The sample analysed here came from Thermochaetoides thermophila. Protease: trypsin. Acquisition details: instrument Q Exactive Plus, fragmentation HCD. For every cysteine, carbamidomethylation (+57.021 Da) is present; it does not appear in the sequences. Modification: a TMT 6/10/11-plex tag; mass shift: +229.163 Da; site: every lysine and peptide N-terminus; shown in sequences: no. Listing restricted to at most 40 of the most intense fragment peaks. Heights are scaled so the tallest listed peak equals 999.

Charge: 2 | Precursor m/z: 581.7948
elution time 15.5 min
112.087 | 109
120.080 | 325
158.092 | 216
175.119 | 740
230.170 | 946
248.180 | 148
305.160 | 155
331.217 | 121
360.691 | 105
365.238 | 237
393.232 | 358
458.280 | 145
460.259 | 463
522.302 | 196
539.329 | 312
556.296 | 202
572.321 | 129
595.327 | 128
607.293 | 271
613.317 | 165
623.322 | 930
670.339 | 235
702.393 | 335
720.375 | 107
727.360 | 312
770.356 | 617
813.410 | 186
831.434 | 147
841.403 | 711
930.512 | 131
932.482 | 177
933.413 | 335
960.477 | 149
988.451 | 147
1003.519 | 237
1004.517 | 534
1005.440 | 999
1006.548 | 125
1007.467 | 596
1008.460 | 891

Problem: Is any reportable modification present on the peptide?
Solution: No.

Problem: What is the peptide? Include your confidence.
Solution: YYGGGNFR
ID confidence: confident, 99%

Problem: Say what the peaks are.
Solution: 230.17 = tag ion, 175.12 = y1, 841.40 = b6, 770.36 = y7, 393.23 = b1, 120.08 = F immonium, 727.36 = b5, 607.29 = y6, 365.24 = a1, 670.34 = b4, 158.09 = y1-NH3, 556.30 = b2, 813.41 = a6, 613.32 = b3, 305.16 = y2-NH3, 112.09 = R-NH3 immonium

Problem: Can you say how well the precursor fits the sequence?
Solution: The expected m/z is 581.7958, making the error -1.7 ppm.

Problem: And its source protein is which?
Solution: Ubiquitin-conjugating enzyme E2 2 (CTHT_0035290, G0S6R1, Chaetomium thermophilum), residues 56 to 63.

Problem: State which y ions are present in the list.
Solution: y1, y6 and y7.